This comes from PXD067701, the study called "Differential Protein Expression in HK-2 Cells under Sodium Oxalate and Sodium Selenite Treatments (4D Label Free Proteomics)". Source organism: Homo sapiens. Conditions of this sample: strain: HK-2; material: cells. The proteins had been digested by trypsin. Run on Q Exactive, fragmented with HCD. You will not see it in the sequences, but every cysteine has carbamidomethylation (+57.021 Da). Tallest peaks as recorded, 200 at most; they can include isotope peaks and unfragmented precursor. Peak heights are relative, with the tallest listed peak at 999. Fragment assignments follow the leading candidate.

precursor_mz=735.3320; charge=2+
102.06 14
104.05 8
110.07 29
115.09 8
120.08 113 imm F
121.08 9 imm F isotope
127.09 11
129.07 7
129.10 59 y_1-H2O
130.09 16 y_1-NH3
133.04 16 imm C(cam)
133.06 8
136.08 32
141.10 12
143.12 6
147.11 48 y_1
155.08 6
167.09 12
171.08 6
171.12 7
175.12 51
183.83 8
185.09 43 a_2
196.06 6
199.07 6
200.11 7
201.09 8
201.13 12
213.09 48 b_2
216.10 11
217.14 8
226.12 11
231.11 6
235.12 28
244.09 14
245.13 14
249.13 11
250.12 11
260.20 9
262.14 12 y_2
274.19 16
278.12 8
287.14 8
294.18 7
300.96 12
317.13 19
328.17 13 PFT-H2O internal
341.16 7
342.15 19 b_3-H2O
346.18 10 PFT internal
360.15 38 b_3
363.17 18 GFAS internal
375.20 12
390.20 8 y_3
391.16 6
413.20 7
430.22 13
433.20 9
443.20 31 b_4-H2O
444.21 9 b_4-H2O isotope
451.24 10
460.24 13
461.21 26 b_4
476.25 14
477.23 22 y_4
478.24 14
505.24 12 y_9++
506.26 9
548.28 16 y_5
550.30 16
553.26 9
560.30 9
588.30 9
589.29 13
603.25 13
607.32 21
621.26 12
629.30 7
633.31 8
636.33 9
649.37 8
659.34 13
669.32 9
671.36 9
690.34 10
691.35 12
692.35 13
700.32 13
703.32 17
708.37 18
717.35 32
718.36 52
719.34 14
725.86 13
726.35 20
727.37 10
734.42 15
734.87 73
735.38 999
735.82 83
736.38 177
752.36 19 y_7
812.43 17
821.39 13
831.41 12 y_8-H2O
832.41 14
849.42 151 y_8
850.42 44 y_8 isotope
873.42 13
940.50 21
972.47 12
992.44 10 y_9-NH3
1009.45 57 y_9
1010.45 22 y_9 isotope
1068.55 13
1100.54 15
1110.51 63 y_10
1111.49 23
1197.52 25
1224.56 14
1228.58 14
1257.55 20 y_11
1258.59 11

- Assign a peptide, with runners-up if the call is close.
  {"DPFTCPGFASQDK": "confident, 99%"}

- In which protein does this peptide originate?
  Death-inducer obliterator 1 (DIDO1, Q9BTC0), residues 1681 to 1693.

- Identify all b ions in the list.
  b2, b3 and b4.